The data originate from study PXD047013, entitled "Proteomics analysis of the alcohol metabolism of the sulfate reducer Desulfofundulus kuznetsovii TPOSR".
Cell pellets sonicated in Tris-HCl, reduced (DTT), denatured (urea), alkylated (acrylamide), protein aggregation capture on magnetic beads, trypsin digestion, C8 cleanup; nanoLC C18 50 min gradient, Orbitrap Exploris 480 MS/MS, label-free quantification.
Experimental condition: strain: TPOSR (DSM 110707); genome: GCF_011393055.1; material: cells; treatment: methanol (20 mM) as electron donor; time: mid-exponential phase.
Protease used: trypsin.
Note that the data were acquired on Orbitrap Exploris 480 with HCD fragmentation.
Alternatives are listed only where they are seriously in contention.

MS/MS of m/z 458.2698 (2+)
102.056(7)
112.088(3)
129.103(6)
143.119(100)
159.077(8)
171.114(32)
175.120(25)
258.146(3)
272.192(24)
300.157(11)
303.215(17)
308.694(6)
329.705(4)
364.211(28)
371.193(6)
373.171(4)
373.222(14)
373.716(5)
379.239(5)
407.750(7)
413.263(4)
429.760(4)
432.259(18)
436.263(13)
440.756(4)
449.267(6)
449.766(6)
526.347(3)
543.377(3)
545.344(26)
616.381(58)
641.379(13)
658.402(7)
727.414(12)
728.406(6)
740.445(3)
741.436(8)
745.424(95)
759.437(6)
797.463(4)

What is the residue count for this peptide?
Length: 8 residues.

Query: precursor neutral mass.
914.525 Da, where the mass equals 2 times (m/z − 1.00728).

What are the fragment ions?
175.120	y1
303.215	y2
432.259	y3
545.344	y4
616.381	y5
308.694	y5^2
745.424	y6
429.760	y7^2
171.114	b2
300.157	b3
371.193	b4
727.414	y6-18
364.211	y6-18^2
143.119	a2
449.267	precursor-18^2
258.146	int EK
102.056	immonium E
112.088	immonium R-17
449.766	precursor-18^2 iso1

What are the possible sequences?
GIEAIEKR
Estimated confidence: 99%

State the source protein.
Phosphomethylpyrimidine synthase (bzaB, A0A6N7IVW3, Desulfofundulus thermobenzoicus), residues 127 to 134; number of other genes with the same peptide: 1.

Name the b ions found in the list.
b2, b3 and b4.